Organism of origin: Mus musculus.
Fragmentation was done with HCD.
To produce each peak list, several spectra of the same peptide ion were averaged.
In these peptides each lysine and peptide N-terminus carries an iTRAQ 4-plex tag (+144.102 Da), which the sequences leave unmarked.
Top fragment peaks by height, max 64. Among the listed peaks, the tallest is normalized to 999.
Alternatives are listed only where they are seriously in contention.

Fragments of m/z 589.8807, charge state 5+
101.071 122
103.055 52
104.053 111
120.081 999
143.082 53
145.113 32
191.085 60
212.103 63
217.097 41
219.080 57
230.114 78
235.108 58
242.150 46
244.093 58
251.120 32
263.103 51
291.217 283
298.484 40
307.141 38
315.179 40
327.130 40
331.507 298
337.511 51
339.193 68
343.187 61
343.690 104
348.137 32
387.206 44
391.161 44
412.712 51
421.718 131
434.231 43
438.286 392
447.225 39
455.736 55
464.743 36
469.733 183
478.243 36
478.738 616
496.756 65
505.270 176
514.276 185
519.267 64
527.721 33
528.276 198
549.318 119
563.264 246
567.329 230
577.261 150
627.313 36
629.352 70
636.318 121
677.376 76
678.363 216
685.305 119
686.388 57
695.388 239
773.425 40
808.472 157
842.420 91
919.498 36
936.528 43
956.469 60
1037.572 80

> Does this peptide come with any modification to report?
Yes. Mods: phosphorylation on S8.

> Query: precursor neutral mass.
A neutral mass of 2944.367 Da follows from (m/z − 1.00728) × 5.

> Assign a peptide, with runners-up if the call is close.
RAGAEGSS(ph)NVFSMFDQTQIQEFK
Probability correct: 95%
Alternatives: RAGAEGS(ph)SNVFSMFDQTQIQEFK (5%)

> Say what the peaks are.
  101.071 imm. Q
  104.053 imm. M
  120.081 imm. F
  145.113 intact tag
  191.085 int SM-28
  212.103 int QT-18
  217.097 int FS-18
  219.080 int SM
  230.114 int QT
  235.108 int FS
  242.150 int QI
  244.093 int DQ
  263.103 int FD
  291.217 y1
  315.179 b5^2
  339.193 y4-18^2
  343.690 b6^2
  387.206 b7^2
  391.161 int FDQ
  421.718 b8-98^2
  438.286 y2
  478.738 b9-98^2
  528.276 b10-98^2
  549.318 y3-18
  567.329 y3
  577.261 b10^2
  629.352 b5
  677.376 y4-18
  678.363 y4-17
  685.305 b12-18^2
  695.388 y4
  808.472 y5
  842.420 b8-98
  919.498 y6-17
  936.528 y6
  956.469 b9-98
  1037.572 y7

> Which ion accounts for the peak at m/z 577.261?
At m/z 577.261: b10^2, corresponding to the first 10 residues (RAGAEGSSNV), charge 2+.